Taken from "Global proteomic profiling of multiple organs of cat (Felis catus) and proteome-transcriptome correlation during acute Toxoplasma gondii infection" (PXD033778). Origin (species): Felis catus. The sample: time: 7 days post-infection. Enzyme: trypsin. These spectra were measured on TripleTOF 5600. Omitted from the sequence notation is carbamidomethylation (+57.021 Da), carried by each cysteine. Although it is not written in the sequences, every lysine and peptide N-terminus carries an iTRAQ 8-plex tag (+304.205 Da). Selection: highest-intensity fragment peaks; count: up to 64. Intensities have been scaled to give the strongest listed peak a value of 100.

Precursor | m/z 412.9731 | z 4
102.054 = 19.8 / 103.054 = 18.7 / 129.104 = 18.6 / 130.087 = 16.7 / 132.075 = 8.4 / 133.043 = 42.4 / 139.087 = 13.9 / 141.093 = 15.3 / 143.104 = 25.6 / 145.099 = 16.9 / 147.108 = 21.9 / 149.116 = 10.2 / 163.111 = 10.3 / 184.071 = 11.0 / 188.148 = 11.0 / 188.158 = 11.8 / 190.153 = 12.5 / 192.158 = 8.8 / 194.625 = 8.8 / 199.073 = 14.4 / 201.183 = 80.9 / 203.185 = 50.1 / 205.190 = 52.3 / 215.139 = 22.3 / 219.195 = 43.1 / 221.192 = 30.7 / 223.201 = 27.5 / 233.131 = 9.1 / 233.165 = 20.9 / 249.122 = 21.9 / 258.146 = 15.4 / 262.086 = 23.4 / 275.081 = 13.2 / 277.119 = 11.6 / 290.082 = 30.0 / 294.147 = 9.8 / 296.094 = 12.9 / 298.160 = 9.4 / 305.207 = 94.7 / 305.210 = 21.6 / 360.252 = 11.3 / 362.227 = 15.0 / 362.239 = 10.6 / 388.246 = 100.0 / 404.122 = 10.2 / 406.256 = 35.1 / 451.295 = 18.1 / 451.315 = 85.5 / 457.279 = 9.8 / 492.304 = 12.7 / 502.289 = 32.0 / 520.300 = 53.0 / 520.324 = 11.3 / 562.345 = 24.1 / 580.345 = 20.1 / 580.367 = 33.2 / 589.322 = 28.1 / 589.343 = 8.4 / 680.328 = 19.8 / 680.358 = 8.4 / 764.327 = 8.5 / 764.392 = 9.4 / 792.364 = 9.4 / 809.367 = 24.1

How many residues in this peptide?
Peptide length = 8 residues.

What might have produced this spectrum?
1. TNCELFEK, probability 99%

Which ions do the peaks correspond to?
102.054,Imm-E
133.043,Imm-C(cam)
305.210,whole tag
404.122,internal-NCE
406.256,b1+
451.315,y1+
492.304,a2+
502.289,b2-H2O+
520.300,b2+
562.345,y2-H2O+
680.328,b3+
809.367,b4+

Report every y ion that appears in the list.
y1.